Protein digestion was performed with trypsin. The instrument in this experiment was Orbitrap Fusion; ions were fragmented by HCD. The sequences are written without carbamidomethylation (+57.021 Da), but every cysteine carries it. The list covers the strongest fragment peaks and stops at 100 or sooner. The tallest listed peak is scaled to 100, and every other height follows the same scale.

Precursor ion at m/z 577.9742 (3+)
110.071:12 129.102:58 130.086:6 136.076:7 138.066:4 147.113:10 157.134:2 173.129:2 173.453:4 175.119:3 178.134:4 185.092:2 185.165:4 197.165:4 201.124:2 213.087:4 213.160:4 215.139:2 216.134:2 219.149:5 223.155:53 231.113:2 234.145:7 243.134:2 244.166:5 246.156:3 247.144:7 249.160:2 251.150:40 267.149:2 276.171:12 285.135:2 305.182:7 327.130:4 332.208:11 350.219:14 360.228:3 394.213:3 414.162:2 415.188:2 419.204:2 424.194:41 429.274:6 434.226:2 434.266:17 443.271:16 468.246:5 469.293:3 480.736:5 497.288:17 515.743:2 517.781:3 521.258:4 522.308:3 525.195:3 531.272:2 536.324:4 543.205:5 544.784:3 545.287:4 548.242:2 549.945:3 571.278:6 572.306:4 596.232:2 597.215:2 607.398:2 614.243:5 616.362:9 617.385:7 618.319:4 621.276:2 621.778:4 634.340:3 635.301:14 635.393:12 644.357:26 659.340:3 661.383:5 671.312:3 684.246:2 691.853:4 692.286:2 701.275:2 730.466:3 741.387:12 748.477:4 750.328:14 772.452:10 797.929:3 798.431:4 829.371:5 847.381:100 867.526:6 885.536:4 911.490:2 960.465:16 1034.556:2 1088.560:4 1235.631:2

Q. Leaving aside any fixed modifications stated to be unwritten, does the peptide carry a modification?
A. None.

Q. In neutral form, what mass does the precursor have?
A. The value is 1730.901 Da, the product of (m/z − 1.00728) and 3.

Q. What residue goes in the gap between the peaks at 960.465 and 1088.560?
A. They sit 128.095 apart, and that matches lysine (K) (residue mass 128.095).

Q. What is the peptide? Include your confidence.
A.
  HIVFFKLPDNSEASK - confident

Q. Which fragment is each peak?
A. 147.113 [y1] | 234.145 [y2] | 305.182 [y3] | 434.226 [y4] | 521.258 [y5] | 635.301 [y6] | 750.328 [y7] | 847.381 [y8] | 424.194 [y8++] | 960.465 [y9] | 480.736 [y9++] | 1088.560 [y10] | 544.784 [y10++] | 1235.631 [y11] | 618.319 [y11++] | 691.853 [y12++] | 741.387 [y13++] | 797.929 [y14++] | 251.150 [b2] | 350.219 [b3] | 497.288 [b4] | 644.357 [b5] | 772.452 [b6] | 885.536 [b7] | 443.271 [b7++] | 129.102 [y1-H2O] | 130.086 [y1-NH3] | 216.134 [y2-H2O] | 829.371 [y8-H2O] | 415.188 [y8-H2O++] | 332.208 [b3-H2O] | 867.526 [b7-H2O] | 434.266 [b7-H2O++] | 223.155 [a2] | 469.293 [a4] | 616.362 [a5] | 185.092 [int PD-CO] | 185.165 [int IV-CO] | 213.087 [int PD] | 213.160 [int IV] | 219.149 [int VF-CO] | 247.144 [int VF] | 276.171 [int FK] | 327.130 [int PDN] | 360.228 [int IVF] | 394.213 [int VFF] | 414.162 [int PDNS] | 522.308 [int VFFK] | 536.324 [int FFKL] | 543.205 [int PDNSE] | 614.243 [int PDNSEA] | 110.071 [immonium H] | 545.287 [y10++ 13C] | 798.431 [y14++ 13C]

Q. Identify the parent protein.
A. Dabb family protein (SMUL_3233, A0AA86AQB6, Sulfurospirillum multivorans), residues 4 to 18.

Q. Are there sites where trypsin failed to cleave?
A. The missed-cleavage count is 1, with no cut after K6.

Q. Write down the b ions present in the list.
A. b2, b3, b4, b5, b6 and b7.